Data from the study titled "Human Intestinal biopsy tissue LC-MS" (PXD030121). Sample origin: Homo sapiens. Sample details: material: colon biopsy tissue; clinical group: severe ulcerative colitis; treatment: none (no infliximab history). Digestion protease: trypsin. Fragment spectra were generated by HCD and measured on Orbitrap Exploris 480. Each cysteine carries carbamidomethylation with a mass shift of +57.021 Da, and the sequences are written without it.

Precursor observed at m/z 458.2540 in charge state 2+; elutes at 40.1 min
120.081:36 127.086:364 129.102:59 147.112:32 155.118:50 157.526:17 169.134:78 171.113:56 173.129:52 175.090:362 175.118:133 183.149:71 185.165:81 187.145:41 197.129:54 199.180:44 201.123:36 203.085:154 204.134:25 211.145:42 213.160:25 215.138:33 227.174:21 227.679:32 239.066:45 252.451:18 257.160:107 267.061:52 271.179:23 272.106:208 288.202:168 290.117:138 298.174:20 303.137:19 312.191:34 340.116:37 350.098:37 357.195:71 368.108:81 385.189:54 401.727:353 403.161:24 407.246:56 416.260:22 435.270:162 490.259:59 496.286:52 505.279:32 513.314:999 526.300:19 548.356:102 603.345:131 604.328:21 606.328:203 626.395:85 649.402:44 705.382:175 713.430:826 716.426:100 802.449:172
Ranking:
  AMSIPQIR, high
Modifications: none; Formula: C39H70N12O11S; Calculated mass: 914.5008 Da; Mass error: -8.0 ppm; Matched intensity: 53%; From protein: Dihydropyrimidine dehydrogenase [NADP(+)] (DPYD, Q12882); Location: 165-172; Species: Homo sapiens
Fragment assignments:
175.118: y1
288.202: y2
416.260: y3
513.314: y4
257.160: y4²⁺
626.395: y5
713.430: y6
203.085: b2
290.117: b3
271.179: y2-NH3
496.286: y4-NH3
272.106: b3-H2O
385.189: b4-H2O
175.090: a2
173.129: int. SI-CO
183.149: int. IP-CO
201.123: int. SI
211.145: int. IP
298.174: int. SIP